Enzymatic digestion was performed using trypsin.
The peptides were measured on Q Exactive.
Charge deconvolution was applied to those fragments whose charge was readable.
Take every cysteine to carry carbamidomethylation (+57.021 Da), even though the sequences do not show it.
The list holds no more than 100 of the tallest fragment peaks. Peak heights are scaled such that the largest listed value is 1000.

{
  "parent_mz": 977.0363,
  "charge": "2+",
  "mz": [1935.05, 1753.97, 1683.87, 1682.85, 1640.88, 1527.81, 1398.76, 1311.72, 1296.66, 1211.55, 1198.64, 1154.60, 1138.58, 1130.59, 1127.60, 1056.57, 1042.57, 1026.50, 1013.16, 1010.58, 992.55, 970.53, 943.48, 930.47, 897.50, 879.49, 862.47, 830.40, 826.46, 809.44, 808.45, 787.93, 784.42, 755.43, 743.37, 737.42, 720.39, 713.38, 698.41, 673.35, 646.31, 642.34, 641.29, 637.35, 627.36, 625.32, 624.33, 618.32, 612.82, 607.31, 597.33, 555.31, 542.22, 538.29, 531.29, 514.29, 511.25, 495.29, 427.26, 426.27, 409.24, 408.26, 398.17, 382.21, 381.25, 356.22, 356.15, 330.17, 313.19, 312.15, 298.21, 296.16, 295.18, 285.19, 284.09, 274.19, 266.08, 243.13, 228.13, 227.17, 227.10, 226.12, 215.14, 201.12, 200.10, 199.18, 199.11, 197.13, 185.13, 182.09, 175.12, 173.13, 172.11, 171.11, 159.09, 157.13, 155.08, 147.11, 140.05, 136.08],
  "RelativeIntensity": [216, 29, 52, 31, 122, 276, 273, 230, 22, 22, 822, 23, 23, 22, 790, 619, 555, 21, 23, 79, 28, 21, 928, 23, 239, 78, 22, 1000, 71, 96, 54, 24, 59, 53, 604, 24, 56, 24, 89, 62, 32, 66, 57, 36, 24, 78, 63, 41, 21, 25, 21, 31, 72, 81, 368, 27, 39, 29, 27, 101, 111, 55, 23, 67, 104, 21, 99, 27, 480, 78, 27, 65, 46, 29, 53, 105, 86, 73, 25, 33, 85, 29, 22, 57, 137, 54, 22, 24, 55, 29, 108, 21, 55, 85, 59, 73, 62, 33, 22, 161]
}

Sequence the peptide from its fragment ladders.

The neutral mass of the precursor (m/z 977.0363, 2+) is 1952.058 Da.

y ladder from the C-terminus, baseline water + proton = 19.018:
y1 175.12: +156.10 = R
y2 274.19: +99.07 = V
y4 531.29: +257.10 = a gap consistent with A + W, or C(+57.02) + P, or E + Q
y5 646.31: +115.02 = D
y6 743.37: +97.06 = P
y7 830.40: +87.03 = S
y8 943.48: +113.08 = L/I
y9 1056.57: +113.09 = L/I
y10 1127.60: +71.03 = A
y11 1198.64: +71.04 = A
y12 1311.72: +113.08 = L/I
y13 1398.76: +87.04 = S
y14 1527.81: +129.05 = E
y15 1640.88: +113.07 = L/I
y16 1753.97: +113.09 = L/I
Step from the final y ion to the whole peptide (MH+): 199.10 = a gap consistent with A + Q

With a proton (1.007) as the starting point, the b ladder from the N-terminus reads:
b2 200.10: +199.09 = a gap consistent with A + Q
b3 313.19: +113.09 = L/I
b4 426.27: +113.08 = L/I
b5 555.31: +129.04 = E
b6 642.34: +87.03 = S
b7 755.43: +113.09 = L/I
b8 826.46: +71.03 = A
b9 897.50: +71.04 = A
b10 1010.58: +113.08 = L/I

Result: (199.09 Da)LLESLAALLSPD(257.10 Da)VR, incomplete where a mass is shown. Mass does not tell L from I, so L stands for either.

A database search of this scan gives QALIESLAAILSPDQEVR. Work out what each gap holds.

199.09 = QA (calculated 199.096)
257.10 = QE (calculated 257.101)
Whole peptide: calculated 1952.058 Da, measured 1952.058.

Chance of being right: 99%
Marked peaks:
175.12 y1
274.19 y2
531.29 y4
646.31 y5
743.37 y6
830.40 y7
943.48 y8
1056.57 y9
1127.60 y10
1198.64 y11
1311.72 y12
1398.76 y13
1527.81 y14
1640.88 y15
1753.97 y16
200.10 b2
313.19 b3
426.27 b4
555.31 b5
642.34 b6
755.43 b7
826.46 b8
897.50 b9
1010.58 b10
182.09 b2-H2O
295.18 b3-H2O
296.16 b3-NH3
408.26 b4-H2O
409.24 b4-NH3
538.29 b5-NH3
624.33 b6-H2O
625.32 b6-NH3
737.42 b7-H2O
808.45 b8-H2O
809.44 b8-NH3
879.49 b9-H2O
172.11 a2
285.19 a3
157.13 int AL-CO
173.13 int SL-CO
185.13 int AL
199.18 int LI-CO
201.12 int SL
215.14 int IE-CO
227.17 int LI
243.13 int IE
298.21 int ALI
312.15 int IES-H2O
330.17 int IES
356.22 int LIE